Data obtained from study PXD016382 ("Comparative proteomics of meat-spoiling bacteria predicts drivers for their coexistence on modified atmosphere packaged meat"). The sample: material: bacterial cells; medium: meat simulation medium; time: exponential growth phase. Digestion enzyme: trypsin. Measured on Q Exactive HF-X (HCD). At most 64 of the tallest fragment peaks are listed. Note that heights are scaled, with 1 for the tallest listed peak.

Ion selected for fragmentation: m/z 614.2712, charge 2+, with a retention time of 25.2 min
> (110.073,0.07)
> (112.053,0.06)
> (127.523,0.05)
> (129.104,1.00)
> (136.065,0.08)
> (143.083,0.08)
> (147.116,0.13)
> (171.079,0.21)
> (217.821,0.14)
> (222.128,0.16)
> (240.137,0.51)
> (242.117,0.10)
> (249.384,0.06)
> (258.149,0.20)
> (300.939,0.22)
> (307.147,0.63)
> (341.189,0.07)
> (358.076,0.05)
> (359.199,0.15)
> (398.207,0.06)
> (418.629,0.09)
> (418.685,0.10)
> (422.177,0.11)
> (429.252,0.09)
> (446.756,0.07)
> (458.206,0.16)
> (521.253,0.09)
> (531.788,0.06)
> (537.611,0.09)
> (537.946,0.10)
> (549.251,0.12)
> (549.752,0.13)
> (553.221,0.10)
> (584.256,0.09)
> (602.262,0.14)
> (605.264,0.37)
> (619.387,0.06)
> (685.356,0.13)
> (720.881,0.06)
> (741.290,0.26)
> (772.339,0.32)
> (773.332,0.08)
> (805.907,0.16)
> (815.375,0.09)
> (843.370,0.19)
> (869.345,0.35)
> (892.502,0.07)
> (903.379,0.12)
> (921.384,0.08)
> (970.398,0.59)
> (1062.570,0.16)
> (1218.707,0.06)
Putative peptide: EKTGAGMMDC[+57.0215]K - secure
Formula: C47H82N14O18S3
Precursor mass error: +15.0 ppm
Matched intensity: 56%
From protein: Elongation factor Ts (tsf, A0A1D2K631)
Species: Brochothrix thermosphacta
Order not shown by the fragments: G4-A5, G6-M7
Peak assignments: 129.104 [y1-H2O] | 307.147 [y2] | 970.398 [y9] | 240.137 [b2-H2O] | 605.264 [precursor-H2O(2+)] | 869.345 [y8] | 741.290 [y6] | 258.149 [b2] | 359.199 [b3] | 549.752 [y10(2+)] | 147.116 [y1] | 903.379 [b9-H2O] | 422.177 [y3] | 553.221 [y4] | 921.384 [b9] | 341.189 [b3-H2O] | 398.207 [b4-H2O]